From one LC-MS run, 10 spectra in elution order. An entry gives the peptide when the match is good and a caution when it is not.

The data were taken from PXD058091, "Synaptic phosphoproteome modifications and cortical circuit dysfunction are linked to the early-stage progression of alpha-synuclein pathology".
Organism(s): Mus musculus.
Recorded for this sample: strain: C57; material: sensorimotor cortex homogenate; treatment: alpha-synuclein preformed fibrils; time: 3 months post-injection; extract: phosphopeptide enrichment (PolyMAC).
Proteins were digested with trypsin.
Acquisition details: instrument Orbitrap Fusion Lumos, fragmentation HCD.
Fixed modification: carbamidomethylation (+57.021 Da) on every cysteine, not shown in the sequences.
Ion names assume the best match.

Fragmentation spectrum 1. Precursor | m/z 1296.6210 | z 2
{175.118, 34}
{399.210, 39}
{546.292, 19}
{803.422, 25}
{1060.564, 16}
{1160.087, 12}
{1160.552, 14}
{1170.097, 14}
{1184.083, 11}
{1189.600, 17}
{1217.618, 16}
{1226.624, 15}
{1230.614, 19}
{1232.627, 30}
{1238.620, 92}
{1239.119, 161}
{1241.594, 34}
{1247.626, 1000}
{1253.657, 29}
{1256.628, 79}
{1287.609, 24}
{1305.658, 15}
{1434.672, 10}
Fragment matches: 175.12 = y1, 399.21 = b5, 546.29 = y4, 803.42 = y6, 1060.56 = y8, 1160.55 = b23-H3PO4++, 1189.60 = y9, 1247.63 = parent-H3PO4++, 1287.61 = parent-H2O++, 1305.66 = b15-H3PO4, 1434.67 = b16-H3PO4
Candidate peptides:
  AGGGRPSSPS[Phospho]PSVVSEKEKEELER	speculative, 30%
  AGGGRPSS[Phospho]PSPSVVSEKEKEELER	speculative, 30%
  AGGGRPS[Phospho]SPSPSVVSEKEKEELER	speculative, 10%
  AGGGRPSSPSPSVVS[Phospho]EKEKEELER	speculative, 10%

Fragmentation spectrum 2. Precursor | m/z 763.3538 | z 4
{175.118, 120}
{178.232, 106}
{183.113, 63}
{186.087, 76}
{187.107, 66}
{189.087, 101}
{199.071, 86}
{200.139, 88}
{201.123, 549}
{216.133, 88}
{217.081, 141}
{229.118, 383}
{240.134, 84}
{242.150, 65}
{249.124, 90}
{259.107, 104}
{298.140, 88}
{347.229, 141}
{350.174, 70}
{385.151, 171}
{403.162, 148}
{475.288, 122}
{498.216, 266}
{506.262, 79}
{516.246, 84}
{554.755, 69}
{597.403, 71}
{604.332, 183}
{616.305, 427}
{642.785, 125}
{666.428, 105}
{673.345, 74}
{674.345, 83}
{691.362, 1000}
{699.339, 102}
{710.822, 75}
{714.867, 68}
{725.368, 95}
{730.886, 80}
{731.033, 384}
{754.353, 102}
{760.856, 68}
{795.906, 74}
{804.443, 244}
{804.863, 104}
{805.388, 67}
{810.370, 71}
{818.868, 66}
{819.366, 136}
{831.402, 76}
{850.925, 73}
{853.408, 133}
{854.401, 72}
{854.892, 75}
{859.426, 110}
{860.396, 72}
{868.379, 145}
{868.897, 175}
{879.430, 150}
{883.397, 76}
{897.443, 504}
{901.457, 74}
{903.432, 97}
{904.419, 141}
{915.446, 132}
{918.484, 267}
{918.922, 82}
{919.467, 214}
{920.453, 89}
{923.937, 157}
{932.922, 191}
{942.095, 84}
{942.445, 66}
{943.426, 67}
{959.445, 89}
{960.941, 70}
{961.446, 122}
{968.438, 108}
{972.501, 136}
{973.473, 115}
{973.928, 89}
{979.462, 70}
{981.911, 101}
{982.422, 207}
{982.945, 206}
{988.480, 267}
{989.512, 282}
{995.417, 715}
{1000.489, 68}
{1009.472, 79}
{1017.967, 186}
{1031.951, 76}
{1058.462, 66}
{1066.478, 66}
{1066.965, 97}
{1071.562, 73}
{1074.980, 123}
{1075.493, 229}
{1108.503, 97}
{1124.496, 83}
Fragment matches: 201.12 = a2, 229.12 = b2, 298.14 = b3-H3PO4, 347.23 = y3, 475.29 = y4, 604.33 = y5, 673.35 = y6-H2O, 674.35 = y6-NH3, 691.36 = y6, 804.44 = y7, 819.37 = b16-H3PO4++, 901.46 = y8-NH3, 918.48 = y8, 932.92 = b19-H3PO4++, 972.50 = y9-NH3, 981.91 = b19++, 989.51 = y9, 1017.97 = b21-H3PO4++, 1058.46 = b21-NH3++, 1066.97 = b21++, 1071.56 = y10-NH3, 1074.98 = b22-H3PO4++
Candidate peptides:
  VES[Phospho]EESGDEEGKKHGGGGIVANLSEQSLK	tentative, 45%
  VESEES[Phospho]GDEEGKKHGGGGIVANLSEQSLK	tentative, 45%

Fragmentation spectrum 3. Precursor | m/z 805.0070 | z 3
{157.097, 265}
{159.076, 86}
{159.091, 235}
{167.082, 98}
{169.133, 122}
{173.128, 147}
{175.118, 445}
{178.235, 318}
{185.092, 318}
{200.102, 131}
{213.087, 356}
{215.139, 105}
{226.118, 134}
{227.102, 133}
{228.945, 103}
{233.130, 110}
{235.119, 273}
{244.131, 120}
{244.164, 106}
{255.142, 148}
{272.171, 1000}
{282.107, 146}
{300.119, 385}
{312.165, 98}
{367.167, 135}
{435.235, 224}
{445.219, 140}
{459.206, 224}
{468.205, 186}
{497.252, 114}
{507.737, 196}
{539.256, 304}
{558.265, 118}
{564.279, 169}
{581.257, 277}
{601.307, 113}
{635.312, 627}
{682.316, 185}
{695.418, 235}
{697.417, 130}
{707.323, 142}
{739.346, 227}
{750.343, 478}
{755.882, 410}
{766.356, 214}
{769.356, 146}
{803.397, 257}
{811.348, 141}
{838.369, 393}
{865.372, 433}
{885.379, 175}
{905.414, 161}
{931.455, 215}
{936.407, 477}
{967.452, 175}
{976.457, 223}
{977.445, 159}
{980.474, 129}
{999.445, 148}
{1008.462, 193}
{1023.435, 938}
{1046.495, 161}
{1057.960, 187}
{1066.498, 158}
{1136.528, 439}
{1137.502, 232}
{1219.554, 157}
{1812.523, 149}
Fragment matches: 157.10 = a2, 159.08 = SA internal, 167.08 = b2-H2O, 175.12 = y1, 185.09 = b2, 213.09 = PD internal, 227.10 = PE internal, 255.14 = y2-NH3, 272.17 = y2, 282.11 = b3-H2O, 300.12 = b3, 367.17 = y6-NH3++, 435.24 = y3, 564.28 = y4, 635.31 = y5, 682.32 = b6, 739.35 = y13++, 750.34 = y6, 769.36 = b7, 838.37 = b8-H3PO4, 865.37 = y7, 936.41 = y8, 1008.46 = y18-H3PO4++, 1023.44 = y9, 1136.53 = y10, 1219.55 = y11-CH4SO
Candidate peptides:
  SPDPERSS[Phospho]PPM[Oxidation]LSADDAEYPR	good, 95%

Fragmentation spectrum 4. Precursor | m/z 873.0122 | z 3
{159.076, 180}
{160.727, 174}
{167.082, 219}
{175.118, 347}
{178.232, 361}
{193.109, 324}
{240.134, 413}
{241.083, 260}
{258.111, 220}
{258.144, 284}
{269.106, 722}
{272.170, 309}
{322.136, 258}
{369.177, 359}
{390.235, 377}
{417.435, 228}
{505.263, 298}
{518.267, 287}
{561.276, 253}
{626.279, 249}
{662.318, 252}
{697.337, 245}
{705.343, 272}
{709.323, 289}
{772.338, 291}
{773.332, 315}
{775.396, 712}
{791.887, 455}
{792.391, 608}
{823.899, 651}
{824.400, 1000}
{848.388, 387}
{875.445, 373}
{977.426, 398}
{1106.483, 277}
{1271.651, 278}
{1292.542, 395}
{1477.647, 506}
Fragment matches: 175.12 = y1, 561.28 = y4, 662.32 = y5, 848.39 = y7, 977.43 = y8, 1106.48 = y9, 1292.54 = y11
Candidate peptides:
  GAATEPS[Phospho]QEGSTEGEEEDATEAWR	speculative, 35%
  GAATEPSQEGS[Phospho]TEGEEEDATEAWR	speculative, 25%
  GAAT[Phospho]EPSQEGSTEGEEEDATEAWR	speculative, 20%
  GAATEPSQEGST[Phospho]EGEEEDATEAWR	speculative, 5%

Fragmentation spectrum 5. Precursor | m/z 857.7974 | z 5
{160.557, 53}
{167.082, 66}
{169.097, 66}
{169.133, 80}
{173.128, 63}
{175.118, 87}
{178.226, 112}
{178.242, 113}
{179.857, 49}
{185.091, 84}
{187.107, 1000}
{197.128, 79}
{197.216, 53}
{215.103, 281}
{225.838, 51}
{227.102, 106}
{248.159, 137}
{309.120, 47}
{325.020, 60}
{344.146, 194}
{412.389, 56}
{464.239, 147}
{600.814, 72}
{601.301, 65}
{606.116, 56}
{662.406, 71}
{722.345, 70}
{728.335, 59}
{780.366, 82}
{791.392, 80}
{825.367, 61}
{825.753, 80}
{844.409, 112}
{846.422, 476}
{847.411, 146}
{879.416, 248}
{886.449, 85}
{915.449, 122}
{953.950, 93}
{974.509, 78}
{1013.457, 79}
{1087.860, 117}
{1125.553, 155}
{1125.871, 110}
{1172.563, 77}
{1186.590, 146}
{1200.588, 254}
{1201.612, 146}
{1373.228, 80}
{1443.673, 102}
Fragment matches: 169.13 = PV-CO internal, 187.11 = a2, 197.13 = PV internal, 215.10 = b2, 227.10 = EP internal, 248.16 = y2, 344.15 = b3, 464.24 = y4, 600.81 = y11++, 722.35 = y13++, 791.39 = y21+++, 846.42 = y8, 879.42 = y16++, 974.51 = y9, 1186.59 = y21++, 1200.59 = y11, 1443.67 = y13
Candidate peptides:
  DVEMGNS[Phospho]VIEENEMKKPYQLIAQDNEPEKPVADSETK	good, 85%

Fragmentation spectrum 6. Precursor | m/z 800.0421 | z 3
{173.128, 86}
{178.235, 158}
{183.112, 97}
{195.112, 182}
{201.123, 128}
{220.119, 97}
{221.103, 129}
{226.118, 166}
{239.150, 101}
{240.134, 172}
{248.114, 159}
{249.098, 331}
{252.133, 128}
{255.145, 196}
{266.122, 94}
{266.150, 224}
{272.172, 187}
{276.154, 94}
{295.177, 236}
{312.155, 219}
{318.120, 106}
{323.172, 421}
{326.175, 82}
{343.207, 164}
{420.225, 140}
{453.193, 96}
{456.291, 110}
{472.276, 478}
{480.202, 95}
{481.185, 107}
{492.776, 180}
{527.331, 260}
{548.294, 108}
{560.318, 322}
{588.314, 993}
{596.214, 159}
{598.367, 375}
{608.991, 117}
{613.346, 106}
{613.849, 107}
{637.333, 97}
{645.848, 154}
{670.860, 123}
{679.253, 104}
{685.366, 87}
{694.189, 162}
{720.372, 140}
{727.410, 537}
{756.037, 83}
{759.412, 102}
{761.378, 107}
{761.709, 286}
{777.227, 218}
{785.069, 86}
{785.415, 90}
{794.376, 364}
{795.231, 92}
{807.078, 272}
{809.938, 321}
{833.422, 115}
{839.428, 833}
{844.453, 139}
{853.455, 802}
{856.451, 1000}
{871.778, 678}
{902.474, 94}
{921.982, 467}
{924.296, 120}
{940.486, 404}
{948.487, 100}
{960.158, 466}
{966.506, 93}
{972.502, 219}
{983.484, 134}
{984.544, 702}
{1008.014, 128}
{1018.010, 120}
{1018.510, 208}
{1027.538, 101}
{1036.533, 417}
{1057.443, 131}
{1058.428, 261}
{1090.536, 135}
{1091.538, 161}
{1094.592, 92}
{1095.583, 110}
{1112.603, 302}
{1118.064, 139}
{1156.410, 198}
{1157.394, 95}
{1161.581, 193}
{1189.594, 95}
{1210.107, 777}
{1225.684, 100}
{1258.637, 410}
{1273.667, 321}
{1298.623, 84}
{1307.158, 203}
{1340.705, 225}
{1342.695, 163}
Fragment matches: 248.11 = b2-H2O, 249.10 = b2-NH3, 255.15 = y2-NH3, 266.12 = b2, 272.17 = y2, 343.21 = y3, 456.29 = y4, 492.78 = y9++, 527.33 = y5, 548.29 = y10-NH3++, 598.37 = y6, 613.35 = y11++, 613.85 = y11++ iso1, 670.86 = y12++, 694.19 = b5-NH3, 727.41 = y7, 785.42 = y14-NH3++, 795.23 = b6-NH3, 839.43 = y8-NH3, 844.45 = y15++, 856.45 = y8, 984.54 = y9, 1018.01 = y18-H3PO4++, 1018.51 = y18-H3PO4++ iso1, 1094.59 = y10-H2O, 1095.58 = y10-NH3, 1112.60 = y10, 1225.68 = y11, 1340.71 = y12
Candidate peptides:
  QHS[Phospho]YDTFVDLQKEEAALAPR	fair, 70%
  QHSY[Phospho]DTFVDLQKEEAALAPR	speculative, 30%

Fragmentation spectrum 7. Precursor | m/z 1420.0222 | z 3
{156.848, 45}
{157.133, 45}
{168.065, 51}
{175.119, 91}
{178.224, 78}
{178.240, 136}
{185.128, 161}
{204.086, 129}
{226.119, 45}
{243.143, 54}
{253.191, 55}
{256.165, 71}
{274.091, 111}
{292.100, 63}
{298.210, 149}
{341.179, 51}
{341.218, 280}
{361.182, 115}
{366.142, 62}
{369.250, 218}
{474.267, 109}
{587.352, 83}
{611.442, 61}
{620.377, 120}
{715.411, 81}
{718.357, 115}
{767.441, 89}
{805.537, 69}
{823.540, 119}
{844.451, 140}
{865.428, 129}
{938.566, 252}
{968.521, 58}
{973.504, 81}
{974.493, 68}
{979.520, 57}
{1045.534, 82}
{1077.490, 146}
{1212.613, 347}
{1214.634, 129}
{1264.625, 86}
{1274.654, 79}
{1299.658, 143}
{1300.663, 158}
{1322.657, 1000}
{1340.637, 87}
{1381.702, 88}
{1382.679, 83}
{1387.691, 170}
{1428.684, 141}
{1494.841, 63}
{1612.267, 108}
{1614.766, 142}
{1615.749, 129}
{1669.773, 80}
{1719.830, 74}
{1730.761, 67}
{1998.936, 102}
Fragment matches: 157.13 = a2, 175.12 = y1, 185.13 = b2, 243.14 = NK internal, 256.17 = ALA internal, 298.21 = b3, 361.18 = y3, 369.25 = b4, 474.27 = y4, 587.35 = y5, 715.41 = y6, 805.54 = b8-H2O, 823.54 = b8, 844.45 = y7, 938.57 = b9, 968.52 = b19++, 973.50 = y8, 1212.61 = y11, 1299.66 = y12, 1300.66 = y12 iso1, 1322.66 = b25++, 1428.68 = y13, 1614.77 = y15
Candidate peptides:
  IALALNKVDGPDVALKDSDQVAQS[Phospho]DGEESPAAEEQLLGER	fair, 75%
  IALALNKVDGPDVALKDS[Phospho]DQVAQSDGEESPAAEEQLLGER	speculative, 15%

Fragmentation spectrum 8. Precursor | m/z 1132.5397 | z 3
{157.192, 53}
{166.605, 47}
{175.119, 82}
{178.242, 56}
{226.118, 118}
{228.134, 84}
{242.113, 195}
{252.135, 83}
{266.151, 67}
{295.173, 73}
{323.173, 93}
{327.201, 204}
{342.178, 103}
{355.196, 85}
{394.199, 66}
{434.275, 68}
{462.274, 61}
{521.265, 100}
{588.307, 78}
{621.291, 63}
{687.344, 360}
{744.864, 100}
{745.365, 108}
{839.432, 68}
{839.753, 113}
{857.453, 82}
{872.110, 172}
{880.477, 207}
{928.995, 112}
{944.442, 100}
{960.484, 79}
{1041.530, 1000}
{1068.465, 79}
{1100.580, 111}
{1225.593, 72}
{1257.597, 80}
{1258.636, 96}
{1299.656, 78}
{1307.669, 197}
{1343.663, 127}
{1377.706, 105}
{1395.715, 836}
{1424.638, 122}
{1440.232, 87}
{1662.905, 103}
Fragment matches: 175.12 = y1, 228.13 = b2, 242.11 = PSG internal, 252.14 = y5++, 342.18 = b3, 355.20 = GLPS internal, 462.27 = PPPGL internal, 521.27 = y11++, 687.34 = y7, 839.43 = y9-H2O, 857.45 = y9, 880.48 = y19++, 929.00 = y20++, 1041.53 = y11, 1100.58 = b11-H3PO4, 1377.71 = y15-H2O, 1395.72 = y15, 1662.91 = y18
Candidate peptides:
  LNNLS[Phospho]PASHLASSS[Phospho]PPPGLPSGLPSGLPSGSPSR	tentative, 55%
  LNNLS[Phospho]PASHLAS[Phospho]SSPPPGLPSGLPSGLPSGSPSR	speculative, 15%
  LNNLS[Phospho]PASHLASS[Phospho]SPPPGLPSGLPSGLPSGSPSR	speculative, 10%
  LNNLSPAS[Phospho]HLASSS[Phospho]PPPGLPSGLPSGLPSGSPSR	speculative, 5%

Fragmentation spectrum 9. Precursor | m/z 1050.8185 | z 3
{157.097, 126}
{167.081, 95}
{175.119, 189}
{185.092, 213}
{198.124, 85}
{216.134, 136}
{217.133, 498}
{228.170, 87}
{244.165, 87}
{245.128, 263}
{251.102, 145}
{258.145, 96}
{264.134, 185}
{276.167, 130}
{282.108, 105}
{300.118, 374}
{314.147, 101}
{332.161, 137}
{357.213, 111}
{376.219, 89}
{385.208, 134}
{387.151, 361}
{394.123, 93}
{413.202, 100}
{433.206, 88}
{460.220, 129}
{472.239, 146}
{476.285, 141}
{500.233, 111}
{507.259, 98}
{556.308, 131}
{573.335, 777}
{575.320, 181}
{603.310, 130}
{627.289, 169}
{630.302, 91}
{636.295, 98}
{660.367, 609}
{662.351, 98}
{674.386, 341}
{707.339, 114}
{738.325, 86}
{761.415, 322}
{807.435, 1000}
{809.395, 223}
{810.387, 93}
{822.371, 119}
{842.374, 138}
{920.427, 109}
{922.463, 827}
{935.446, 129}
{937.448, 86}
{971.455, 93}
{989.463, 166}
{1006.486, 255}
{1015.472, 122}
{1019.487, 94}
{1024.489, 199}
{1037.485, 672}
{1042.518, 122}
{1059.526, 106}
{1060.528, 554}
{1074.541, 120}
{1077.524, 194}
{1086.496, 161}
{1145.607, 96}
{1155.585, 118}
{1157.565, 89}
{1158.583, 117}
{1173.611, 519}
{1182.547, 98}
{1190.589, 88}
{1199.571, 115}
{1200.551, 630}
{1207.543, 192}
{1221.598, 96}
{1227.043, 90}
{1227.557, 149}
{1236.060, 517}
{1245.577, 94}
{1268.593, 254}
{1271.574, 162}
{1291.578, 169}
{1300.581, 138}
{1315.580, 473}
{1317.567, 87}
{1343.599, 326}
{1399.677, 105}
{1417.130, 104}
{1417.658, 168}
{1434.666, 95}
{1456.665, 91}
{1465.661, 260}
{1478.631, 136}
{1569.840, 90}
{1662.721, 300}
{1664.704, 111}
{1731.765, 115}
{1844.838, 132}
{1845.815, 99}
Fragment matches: 245.13 = y4-H2O++, 258.15 = y2-NH3, 376.22 = y3, 507.26 = y4, 636.30 = y5, 707.34 = y6, 738.33 = b14++, 810.39 = b16-H3PO4++, 822.37 = y7, 935.45 = y8, 989.46 = y19++, 1006.49 = y9, 1059.53 = y10-H2O, 1077.52 = y10, 1190.59 = y11, 1207.54 = y23++, 1317.57 = b12, 1845.82 = b17
Candidate peptides:
  KKS[Phospho]EPSSPDHGSSAIEQDLAALDAEMTQK	tentative, 40%
  KKSEPS[Phospho]SPDHGSSAIEQDLAALDAEMTQK	speculative, 25%
  KKSEPSS[Phospho]PDHGSSAIEQDLAALDAEMTQK	speculative, 20%

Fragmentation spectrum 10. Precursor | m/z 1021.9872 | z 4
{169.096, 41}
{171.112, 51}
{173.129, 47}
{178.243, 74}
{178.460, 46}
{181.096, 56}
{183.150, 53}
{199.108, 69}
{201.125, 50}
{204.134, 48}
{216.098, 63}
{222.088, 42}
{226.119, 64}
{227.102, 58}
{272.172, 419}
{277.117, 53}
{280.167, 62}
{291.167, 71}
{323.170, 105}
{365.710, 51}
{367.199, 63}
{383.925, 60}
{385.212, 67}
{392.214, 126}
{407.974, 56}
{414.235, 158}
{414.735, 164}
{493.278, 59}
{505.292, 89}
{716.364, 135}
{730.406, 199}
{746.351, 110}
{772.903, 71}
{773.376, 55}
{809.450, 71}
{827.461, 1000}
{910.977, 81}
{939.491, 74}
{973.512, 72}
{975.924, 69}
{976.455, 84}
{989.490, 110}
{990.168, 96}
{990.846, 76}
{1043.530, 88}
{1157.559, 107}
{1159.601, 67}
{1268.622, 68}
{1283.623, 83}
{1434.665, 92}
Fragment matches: 171.11 = AV internal, 173.13 = SL-CO internal, 181.10 = PT-H2O internal, 199.11 = PT internal, 201.13 = SL internal, 204.13 = y2, 216.10 = SQ internal, 226.12 = PGA internal, 227.10 = EP internal, 277.12 = FE internal, 291.17 = y3, 323.17 = PPGA internal, 365.71 = y8++, 392.21 = y4, 414.24 = y9++, 414.74 = y9++ iso1, 505.29 = y5, 730.41 = y8, 809.45 = y9-H2O, 827.46 = y9, 939.49 = y10-NH3, 975.92 = b19-NH3++, 1043.53 = y11, 1268.62 = y13-H2O
Candidate peptides:
  GSSDSLDSLSPRTEAVS[Phospho]PTVSQLSAVFENSEPPGALTSGK	speculative, 15%
  GSSDSLDSLS[Phospho]PRTEAVSPTVSQLSAVFENSEPPGALTSGK	speculative, 15%